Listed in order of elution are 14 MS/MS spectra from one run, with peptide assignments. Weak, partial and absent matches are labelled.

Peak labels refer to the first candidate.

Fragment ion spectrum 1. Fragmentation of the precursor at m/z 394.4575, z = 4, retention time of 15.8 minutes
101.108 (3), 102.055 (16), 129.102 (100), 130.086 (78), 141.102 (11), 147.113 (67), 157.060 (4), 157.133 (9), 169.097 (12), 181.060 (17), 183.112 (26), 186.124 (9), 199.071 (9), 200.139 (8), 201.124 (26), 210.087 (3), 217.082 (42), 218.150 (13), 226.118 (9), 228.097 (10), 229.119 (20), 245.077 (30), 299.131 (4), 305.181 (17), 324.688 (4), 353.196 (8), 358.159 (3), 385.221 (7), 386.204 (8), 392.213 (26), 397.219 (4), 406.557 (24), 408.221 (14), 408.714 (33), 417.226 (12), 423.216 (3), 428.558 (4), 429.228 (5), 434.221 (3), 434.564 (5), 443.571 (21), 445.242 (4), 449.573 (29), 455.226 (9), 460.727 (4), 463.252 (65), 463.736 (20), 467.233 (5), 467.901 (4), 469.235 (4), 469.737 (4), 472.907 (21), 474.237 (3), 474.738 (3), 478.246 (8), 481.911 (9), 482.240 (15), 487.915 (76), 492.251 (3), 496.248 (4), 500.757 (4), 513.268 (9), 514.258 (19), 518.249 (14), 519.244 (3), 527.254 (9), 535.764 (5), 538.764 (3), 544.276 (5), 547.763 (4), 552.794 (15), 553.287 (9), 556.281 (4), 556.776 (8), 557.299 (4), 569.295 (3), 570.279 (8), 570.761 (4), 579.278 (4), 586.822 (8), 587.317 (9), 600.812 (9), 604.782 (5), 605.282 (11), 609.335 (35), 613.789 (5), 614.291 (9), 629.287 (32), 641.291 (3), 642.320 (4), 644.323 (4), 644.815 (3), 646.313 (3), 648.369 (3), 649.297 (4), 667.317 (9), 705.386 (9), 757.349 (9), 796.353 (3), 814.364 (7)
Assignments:
147.113: y1
218.150: y2
305.181: y3
392.213: y4
463.252: y5
648.369: y6
324.688: y6^2
705.386: y7
353.196: y7^2
417.226: y8^2
474.738: y9^2
552.794: y10^2
609.335: y11^2
406.557: y11^3
449.573: y12^3
487.915: y13^3
229.119: b2
358.159: b3
129.102: y1-H2O
130.086: y1-NH3
200.139: y2-H2O
445.242: y5-H2O
408.221: y8-H2O^2
408.714: y8-NH3^2
544.276: y10-NH3^2
600.812: y11-NH3^2
455.226: b8-H2O^2
201.124: a2
217.082: internal DE-CO
245.077: internal DE
385.221: internal LRD
514.258: internal DELR
101.108: Imm-K
102.055: Imm-E
Leading candidate: LDELRDQGK(cam)ASSAK - 0.90
Modified residues: carbamidomethylation on K9 | Matched intensity: 62% | Protein: Albumin (EGK_15803, G7MT40) | Protein positions: 206-219

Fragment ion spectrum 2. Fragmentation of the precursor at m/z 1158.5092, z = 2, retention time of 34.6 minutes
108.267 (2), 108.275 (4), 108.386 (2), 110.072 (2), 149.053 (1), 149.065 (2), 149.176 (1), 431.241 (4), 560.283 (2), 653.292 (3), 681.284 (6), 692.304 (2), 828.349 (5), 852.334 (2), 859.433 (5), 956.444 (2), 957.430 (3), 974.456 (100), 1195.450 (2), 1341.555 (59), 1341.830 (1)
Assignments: none made
Leading candidate: no confident match

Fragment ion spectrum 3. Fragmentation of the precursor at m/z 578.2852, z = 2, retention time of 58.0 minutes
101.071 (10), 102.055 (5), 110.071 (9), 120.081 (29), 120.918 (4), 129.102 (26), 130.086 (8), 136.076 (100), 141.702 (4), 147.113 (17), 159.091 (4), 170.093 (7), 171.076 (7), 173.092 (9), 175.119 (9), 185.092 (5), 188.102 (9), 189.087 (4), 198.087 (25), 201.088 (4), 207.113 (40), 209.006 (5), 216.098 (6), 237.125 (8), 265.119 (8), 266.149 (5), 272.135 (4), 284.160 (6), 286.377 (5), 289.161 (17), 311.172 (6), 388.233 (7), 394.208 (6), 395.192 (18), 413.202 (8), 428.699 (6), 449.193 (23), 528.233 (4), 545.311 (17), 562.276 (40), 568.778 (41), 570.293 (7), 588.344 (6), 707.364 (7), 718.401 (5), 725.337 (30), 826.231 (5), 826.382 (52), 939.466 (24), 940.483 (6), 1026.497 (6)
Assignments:
175.119: y1
289.161: y2
449.193: y3
562.276: y4
725.337: y5
826.382: y6
939.466: y7
1026.497: y8
216.098: b2
272.135: y2-NH3
198.087: b2-H2O
311.172: b3-H2O
413.202: b4-NH3
101.071: a1
188.102: a2
568.778: prec-H2O^2
237.125: internal TY-CO
265.119: internal TY
136.076: Imm-Y
Leading candidate: QSITYLC(cam)NR as its M+1 isotope - 0.99
Modified residues: carbamidomethylation on C7 | Matched intensity: 59%

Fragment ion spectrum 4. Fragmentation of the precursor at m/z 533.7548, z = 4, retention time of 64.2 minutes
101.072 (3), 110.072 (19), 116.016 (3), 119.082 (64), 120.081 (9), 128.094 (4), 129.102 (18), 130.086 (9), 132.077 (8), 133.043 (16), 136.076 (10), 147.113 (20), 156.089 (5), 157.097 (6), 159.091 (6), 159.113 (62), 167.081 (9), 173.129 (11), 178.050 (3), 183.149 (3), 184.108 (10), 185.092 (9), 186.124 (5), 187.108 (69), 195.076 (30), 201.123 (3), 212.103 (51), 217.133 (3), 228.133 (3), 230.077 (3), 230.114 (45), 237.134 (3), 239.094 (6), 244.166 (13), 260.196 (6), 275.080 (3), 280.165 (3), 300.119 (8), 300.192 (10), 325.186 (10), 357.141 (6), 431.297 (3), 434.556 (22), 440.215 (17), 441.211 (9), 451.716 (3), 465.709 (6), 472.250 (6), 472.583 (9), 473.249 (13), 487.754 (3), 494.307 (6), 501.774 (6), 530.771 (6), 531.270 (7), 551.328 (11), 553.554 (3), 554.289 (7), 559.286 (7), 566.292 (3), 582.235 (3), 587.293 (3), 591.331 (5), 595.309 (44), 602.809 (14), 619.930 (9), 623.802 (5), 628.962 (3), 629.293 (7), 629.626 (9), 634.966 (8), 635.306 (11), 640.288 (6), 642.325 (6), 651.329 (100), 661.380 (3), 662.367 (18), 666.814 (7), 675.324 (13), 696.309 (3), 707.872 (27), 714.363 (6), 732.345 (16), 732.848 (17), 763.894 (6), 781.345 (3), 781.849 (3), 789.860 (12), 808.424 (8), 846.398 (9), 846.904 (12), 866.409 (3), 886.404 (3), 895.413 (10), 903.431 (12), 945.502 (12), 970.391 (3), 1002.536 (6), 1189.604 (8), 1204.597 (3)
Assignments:
147.113: y1
260.196: y2
551.328: y4
808.424: y6
945.502: y7
473.249: y7^2
1189.604: y9
595.309: y9^2
675.324: y10^2
732.345: y11^2
789.860: y12^2
846.398: y13^2
903.431: y14^2
634.966: y15^3
230.114: b2
441.211: b4
554.289: b5
129.102: y1-H2O
130.086: y1-NH3
662.367: y5-NH3
666.814: y10-NH3^2
781.345: y12-NH3^2
212.103: b2-H2O
325.186: internal PNL
440.215: internal PNLD
101.072: Imm-Q
110.072: Imm-H
120.081: Imm-F
133.043: Imm-C(cam)
635.306: y15^3 M+1
732.848: y11^2 M+1
781.849: y12-NH3^2 M+1
846.904: y13^2 M+1
Leading candidate: TQPNLDNC(cam)PFHEQPH(cam)LK - 0.70

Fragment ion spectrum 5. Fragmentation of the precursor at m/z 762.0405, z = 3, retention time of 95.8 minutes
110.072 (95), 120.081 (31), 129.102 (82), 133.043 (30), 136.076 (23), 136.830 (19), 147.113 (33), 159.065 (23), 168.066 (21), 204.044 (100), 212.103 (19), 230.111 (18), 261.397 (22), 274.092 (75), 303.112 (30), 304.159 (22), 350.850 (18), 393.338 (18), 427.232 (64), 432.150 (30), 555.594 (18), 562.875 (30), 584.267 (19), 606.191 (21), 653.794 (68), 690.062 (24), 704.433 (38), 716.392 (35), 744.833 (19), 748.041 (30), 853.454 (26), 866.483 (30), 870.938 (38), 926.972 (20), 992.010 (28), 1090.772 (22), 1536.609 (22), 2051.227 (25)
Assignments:
147.113: y1
716.392: y7
853.454: y8
427.232: y8^2
926.972: y17^2
204.044: b1
303.112: b2
432.150: b3
129.102: y1-H2O
110.072: Imm-H
133.043: Imm-C(cam)
Leading candidate: (carb)-C(cam)VEISC(cam)KSPDVIHGSPISQK - 0.40

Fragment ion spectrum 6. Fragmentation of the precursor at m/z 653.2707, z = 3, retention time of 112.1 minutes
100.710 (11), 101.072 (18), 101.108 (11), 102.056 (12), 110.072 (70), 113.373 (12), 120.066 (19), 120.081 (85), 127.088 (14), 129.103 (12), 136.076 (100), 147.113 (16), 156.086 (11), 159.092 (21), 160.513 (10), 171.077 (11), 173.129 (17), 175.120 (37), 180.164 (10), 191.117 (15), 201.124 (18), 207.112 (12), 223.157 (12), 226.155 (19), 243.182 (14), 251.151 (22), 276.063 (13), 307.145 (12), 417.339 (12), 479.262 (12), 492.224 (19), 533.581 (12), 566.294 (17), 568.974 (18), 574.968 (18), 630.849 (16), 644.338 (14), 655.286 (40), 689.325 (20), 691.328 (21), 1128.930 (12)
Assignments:
147.113: y1
307.145: y2
492.224: y4
655.286: y5
276.063: b2
129.103: y1-H2O
101.072: Imm-Q
101.108: Imm-K
120.081: Imm-F
136.076: Imm-Y
Leading candidate: DC(cam)GM(ox)TPFYQSVYGQC(cam)K as its M+1 isotope - 0.75; or DC(cam)GMTP(ox)FYQSVYGQC(cam)K as its M+1 isotope - 0.10

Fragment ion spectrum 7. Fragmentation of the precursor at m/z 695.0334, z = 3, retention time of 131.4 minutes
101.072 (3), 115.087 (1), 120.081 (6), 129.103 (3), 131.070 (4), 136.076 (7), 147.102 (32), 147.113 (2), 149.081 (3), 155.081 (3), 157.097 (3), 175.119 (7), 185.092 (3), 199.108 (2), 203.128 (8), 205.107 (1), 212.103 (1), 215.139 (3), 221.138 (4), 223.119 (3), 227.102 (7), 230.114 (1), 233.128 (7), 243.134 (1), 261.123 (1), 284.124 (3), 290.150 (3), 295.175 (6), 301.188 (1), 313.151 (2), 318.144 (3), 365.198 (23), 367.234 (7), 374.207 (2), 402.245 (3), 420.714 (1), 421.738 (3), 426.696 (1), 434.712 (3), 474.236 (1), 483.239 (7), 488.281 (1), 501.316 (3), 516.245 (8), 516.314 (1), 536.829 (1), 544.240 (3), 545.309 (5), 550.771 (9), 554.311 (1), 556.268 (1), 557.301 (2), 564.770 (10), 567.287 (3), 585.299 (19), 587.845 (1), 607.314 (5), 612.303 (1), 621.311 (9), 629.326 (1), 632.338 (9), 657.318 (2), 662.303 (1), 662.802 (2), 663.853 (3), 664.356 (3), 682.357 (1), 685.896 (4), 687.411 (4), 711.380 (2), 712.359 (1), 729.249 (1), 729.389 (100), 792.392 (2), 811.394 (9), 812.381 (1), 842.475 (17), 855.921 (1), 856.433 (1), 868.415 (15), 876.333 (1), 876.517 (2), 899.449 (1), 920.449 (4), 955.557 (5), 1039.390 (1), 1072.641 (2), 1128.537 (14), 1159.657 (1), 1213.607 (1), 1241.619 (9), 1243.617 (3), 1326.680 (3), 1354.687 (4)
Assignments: none made
Leading candidate: unknown

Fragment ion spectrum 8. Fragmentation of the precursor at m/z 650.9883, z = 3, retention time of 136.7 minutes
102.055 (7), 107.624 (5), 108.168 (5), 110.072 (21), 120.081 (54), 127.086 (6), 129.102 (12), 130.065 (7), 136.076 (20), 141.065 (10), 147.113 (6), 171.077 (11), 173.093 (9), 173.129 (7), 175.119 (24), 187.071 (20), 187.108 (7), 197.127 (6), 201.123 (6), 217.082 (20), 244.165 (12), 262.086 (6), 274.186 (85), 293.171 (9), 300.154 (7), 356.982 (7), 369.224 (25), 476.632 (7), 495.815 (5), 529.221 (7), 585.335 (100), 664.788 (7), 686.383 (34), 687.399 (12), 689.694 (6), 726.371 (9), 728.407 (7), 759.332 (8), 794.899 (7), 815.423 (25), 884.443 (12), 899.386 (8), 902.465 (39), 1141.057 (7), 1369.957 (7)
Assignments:
175.119: y1
274.186: y2
585.335: y5
293.171: y5^2
686.383: y6
815.423: y7
902.465: y8
187.071: b2
529.221: b5
884.443: y8-H2O
759.332: b7-H2O
173.093: internal TA
173.129: internal SI-CO
197.127: internal PV
201.123: internal SI
217.082: internal SE
102.055: Imm-E
120.081: Imm-F
Leading candidate: ADVDQFTASISETPVDVR as its M+1 isotope - 0.90
Modified residues: none | Matched intensity: 65%

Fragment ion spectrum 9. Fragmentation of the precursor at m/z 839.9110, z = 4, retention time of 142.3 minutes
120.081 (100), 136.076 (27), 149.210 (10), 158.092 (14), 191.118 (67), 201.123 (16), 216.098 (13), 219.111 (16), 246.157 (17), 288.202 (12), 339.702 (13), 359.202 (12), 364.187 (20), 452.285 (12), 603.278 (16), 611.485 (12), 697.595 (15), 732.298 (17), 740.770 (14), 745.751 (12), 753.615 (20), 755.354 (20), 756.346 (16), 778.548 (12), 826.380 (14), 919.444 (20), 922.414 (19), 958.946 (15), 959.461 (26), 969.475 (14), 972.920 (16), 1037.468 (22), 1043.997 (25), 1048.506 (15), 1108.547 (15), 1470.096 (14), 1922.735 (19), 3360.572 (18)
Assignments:
246.157: y2
603.278: y5
1048.506: y9
958.946: y17^2
1043.997: y19^2
755.354: b6
158.092: y1-NH3
120.081: Imm-F
136.076: Imm-Y
Leading candidate: HHLGFYIANSEGLSSNC(cam)HGLLGQFLNQDAR as its M+1 isotope - 0.55

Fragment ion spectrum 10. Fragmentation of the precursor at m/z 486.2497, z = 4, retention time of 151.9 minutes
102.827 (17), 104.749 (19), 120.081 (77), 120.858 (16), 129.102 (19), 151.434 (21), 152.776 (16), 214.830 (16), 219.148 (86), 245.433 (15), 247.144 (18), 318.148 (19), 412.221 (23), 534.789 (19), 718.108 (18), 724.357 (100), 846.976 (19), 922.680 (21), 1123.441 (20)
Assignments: none made
Leading candidate: none found

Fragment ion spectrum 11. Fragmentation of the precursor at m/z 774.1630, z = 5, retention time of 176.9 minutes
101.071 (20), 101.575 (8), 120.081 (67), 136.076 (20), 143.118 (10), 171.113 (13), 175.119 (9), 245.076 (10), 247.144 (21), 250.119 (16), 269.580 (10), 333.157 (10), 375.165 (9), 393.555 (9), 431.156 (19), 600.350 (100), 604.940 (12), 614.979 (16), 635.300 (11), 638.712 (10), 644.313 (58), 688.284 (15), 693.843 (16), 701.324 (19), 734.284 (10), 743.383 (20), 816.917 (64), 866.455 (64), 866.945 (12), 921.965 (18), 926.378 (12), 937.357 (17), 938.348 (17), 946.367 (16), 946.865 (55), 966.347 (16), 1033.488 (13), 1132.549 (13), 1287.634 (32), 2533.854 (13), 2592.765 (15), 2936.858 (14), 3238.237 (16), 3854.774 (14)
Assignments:
600.350: y5
1287.634: y11
644.313: y11^2
693.843: y12^2
743.383: y13^2
816.917: y14^2
866.455: y15^2
333.157: b3
926.378: b8
946.367: b16^2
635.300: y11-H2O^2
921.965: y16-NH3^2
431.156: b4-NH3
937.357: b16-H2O^2
101.071: a1
245.076: internal ED
247.144: internal VF
688.284: internal PHSHND
120.081: Imm-F
136.076: Imm-Y
946.865: b16^2 M+1
Leading candidate: QGFDISYDPHDWDAEDLQVFVVPHSHNDPGWIK as its M+3 isotope - 0.90
Modified residues: none | Matched intensity: 69%

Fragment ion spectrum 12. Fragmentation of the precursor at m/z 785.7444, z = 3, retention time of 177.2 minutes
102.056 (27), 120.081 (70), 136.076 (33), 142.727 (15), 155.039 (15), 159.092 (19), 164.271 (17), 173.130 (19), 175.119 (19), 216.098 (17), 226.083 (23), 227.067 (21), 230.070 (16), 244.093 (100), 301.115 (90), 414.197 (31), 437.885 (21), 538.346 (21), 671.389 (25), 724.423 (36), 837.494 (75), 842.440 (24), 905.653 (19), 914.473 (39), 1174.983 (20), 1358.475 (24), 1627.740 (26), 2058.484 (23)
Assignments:
175.119: y1
538.346: y4
724.423: y5
837.494: y6
914.473: y15^2
244.093: b2
301.115: b3
414.197: b4
226.083: b2-H2O
227.067: b2-NH3
216.098: a2
102.056: Imm-E
136.076: Imm-Y
159.092: Imm-W
Leading candidate: NEGLIVQYSNDNGILWHLLR as its M+1 isotope - 0.85
Modified residues: none | Matched intensity: 62%

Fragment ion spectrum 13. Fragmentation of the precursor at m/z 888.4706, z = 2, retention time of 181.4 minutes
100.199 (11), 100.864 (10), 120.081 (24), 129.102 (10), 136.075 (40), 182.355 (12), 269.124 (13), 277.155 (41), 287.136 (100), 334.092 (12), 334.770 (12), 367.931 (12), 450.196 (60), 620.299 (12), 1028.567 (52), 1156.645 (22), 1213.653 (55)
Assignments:
1028.567: y10
1156.645: y12
1213.653: y13
287.136: b3
450.196: b4
620.299: b6
269.124: b3-H2O
277.155: internal YI
136.075: Imm-Y
Leading candidate: (carb)-GSVYIGGAPDVTILTGGR - 0.40

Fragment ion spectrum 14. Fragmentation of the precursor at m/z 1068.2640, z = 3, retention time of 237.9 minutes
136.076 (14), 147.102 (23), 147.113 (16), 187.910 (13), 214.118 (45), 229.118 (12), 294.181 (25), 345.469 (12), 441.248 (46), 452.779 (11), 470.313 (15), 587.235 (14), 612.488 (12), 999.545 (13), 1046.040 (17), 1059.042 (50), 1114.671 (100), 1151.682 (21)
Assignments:
470.313: y4
452.779: y8^2
1114.671: y10
1151.682: y21^2
214.118: b3
587.235: b6
229.118: internal VE
136.076: Imm-Y
Leading candidate: GGVEDEVTLSAYITIALLEIPLPVTHPVVR as its M+1 isotope - 0.60

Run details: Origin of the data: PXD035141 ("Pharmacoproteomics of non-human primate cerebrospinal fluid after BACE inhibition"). organism=Macaca mulatta. Digestion of the proteins employed trypsin. Spectra were acquired by HCD fragmentation; the instrument was Q Exactive.